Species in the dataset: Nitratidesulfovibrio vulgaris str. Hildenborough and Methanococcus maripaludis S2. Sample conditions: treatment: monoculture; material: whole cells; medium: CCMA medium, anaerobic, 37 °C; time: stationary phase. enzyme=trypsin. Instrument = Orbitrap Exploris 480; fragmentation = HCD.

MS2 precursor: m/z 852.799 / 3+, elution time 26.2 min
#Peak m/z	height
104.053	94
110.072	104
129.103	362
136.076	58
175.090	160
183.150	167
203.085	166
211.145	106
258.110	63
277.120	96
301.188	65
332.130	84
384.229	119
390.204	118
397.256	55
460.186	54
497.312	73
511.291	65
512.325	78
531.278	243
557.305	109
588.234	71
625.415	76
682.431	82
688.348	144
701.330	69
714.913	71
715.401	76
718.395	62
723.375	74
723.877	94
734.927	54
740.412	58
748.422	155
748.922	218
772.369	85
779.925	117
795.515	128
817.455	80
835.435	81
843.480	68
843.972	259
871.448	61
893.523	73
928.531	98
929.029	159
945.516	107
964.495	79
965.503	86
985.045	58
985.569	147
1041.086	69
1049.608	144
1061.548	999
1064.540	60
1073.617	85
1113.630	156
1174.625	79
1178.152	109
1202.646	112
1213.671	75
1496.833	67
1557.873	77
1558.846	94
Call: MAEGAQLAVKPSAKIPIYMGAQGPK, 99%
Modifications: none; Explained intensity: 51%; Backbone bonds with an ion: 12 of 24; Protein: 5,10-methylenetetrahydromethanopterin reductase (mer, Q6M159); Protein's organism: Methanococcus maripaludis; Precursor neutral mass: 2555.375 Da; Order taken from the database: M1-A2, G4-A5, Q6-L7, K10-K14, I17-Y18, G20-Q22, G23-K25
Fragment annotation: M immonium at 104.053, y1-H2O at 129.103, Y immonium at 136.076, a2 at 175.090, b2 at 203.085, AEG internal at 258.110, y3 at 301.188, b3 at 332.130, b5 at 460.186, PSAKI internal at 497.312, y10++ at 531.278, y6 at 557.305, y7 at 688.348, b7 at 701.330, b15++ at 748.422, b15++ M+1 at 748.922, b8 at 772.369, y16++ at 843.480, b9 at 871.448, y18++ at 928.531, y18++ M+1 at 929.029, y9 at 964.495, y9 M+1 at 965.503, y10 at 1061.548, y11 at 1174.625